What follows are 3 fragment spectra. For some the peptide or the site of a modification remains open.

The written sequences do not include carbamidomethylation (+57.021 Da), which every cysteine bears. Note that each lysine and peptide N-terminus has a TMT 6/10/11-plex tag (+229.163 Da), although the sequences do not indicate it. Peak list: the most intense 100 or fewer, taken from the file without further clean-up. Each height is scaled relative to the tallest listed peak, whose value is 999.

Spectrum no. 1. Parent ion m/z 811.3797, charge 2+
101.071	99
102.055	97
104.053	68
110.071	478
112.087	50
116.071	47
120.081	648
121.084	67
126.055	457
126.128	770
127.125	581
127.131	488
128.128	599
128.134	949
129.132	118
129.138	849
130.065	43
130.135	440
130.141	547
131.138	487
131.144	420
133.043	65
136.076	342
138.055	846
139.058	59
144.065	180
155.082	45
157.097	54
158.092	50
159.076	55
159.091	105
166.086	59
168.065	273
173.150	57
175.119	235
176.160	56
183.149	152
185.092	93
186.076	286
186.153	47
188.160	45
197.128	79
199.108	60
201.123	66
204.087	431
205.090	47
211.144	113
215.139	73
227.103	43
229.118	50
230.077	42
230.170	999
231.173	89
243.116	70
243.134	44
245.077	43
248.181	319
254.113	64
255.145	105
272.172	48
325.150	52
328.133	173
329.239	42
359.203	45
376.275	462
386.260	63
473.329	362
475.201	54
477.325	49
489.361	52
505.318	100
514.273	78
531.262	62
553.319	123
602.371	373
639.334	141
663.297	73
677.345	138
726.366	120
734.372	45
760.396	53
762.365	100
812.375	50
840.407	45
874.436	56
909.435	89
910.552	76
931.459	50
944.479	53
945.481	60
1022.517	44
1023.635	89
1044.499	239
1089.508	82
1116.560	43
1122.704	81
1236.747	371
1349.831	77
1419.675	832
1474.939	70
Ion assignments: no ion series assigned
Assignment: no reliable match

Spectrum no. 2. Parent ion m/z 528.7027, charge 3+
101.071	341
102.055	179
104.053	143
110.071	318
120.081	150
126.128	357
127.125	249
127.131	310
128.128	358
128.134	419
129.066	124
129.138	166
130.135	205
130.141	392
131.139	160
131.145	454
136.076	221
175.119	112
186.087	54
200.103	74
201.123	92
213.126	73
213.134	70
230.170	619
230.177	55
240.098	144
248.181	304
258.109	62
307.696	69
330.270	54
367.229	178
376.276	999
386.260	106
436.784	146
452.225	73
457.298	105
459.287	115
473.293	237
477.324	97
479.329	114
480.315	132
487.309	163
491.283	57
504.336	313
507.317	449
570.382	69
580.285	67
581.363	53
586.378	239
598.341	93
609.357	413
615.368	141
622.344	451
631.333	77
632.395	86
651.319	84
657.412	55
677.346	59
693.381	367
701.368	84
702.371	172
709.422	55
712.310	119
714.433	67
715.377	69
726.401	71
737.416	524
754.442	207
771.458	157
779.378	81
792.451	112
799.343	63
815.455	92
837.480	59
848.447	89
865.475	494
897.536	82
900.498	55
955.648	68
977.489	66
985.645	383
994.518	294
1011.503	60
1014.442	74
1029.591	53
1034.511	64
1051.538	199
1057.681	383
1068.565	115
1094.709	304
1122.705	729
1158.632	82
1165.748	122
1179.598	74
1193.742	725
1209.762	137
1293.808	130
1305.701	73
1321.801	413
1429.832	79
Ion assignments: no ion series assigned
Assignment: no confident match

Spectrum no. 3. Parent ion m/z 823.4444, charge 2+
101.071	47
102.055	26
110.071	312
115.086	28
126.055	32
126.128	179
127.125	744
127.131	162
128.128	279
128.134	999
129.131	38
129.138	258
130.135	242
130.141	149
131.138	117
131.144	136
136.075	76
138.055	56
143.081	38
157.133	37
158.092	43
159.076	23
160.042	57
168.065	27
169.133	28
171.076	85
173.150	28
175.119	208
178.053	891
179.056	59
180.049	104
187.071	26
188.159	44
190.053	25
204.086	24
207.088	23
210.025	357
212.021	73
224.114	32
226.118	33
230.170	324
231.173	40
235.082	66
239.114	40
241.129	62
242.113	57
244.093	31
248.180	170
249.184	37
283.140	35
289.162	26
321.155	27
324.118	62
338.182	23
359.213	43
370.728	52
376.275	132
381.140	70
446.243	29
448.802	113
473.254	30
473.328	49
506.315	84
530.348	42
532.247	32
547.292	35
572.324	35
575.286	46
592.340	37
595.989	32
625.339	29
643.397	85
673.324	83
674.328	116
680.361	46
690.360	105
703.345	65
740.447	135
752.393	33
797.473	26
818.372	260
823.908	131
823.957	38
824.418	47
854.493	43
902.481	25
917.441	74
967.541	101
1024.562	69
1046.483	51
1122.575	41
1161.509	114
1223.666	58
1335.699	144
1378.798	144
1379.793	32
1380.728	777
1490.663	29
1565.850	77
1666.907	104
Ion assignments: no ion series assigned
Assignment: not identified

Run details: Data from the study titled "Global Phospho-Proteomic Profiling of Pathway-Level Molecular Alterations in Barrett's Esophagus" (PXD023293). Species sampled: Homo sapiens. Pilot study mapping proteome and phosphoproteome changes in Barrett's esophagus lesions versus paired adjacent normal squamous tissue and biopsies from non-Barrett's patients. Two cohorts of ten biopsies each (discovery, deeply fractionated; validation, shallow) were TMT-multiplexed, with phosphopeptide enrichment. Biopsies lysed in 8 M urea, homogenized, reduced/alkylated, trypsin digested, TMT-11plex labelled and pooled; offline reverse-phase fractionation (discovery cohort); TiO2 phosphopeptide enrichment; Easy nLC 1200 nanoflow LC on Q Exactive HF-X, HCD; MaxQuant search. Protein cleavage by trypsin. The measurements were made on Q Exactive HF-X. Fragment peaks have been charge-reduced to 1+ wherever their charge could be determined.